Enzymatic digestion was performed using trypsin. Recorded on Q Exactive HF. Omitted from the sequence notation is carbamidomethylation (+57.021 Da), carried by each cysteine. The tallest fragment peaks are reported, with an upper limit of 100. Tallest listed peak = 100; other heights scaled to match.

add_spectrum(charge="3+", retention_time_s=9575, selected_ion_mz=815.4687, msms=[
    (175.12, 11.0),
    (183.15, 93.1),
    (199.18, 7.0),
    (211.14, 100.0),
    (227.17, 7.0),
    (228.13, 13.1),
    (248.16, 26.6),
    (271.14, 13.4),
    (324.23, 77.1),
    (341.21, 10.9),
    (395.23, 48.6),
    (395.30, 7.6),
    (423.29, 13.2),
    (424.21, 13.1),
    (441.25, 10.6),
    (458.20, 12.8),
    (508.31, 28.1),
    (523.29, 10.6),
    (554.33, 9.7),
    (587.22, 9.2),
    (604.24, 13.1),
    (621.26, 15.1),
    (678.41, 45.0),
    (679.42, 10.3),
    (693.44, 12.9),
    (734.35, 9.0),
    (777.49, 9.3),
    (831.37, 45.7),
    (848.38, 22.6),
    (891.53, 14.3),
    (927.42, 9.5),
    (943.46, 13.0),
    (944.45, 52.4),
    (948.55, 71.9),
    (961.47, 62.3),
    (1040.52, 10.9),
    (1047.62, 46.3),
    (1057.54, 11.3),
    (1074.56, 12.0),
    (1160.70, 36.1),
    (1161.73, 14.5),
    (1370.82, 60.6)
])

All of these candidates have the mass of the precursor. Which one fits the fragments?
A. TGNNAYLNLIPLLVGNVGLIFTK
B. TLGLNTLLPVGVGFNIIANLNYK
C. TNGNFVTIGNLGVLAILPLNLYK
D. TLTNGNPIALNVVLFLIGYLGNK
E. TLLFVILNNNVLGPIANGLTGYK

A: TGNNAYLNLIPLLVGNVGLIFTK. Matches (b and y ions) = 16 for A, 2 for B, 1 for C, 0 for D and 0 for E.

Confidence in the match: 99%
Peak identities: 211.14 = int. IP, 183.15 = int. IP-CO, 324.23 = int. LIP, 948.55 = y9, 961.47 = b9, 1370.82 = y13, 944.45 = b9-NH3, 395.23 = y3, 1047.62 = y10, 831.37 = b8-NH3, 678.41 = y6, 1160.70 = y11, 508.31 = y4, 248.16 = y2, 848.38 = b8, 621.26 = b6, 891.53 = y8, 271.14 = int. VGN, 423.29 = int. PLLV, 604.24 = b6-NH3, 228.13 = int. LN, 943.46 = b9-H2O, 458.20 = b5, 1074.56 = b10, 1057.54 = b10-NH3, 341.21 = int. LNL, 777.49 = y7, 734.35 = b7, 199.18 = int. LI-CO, 227.17 = int. LI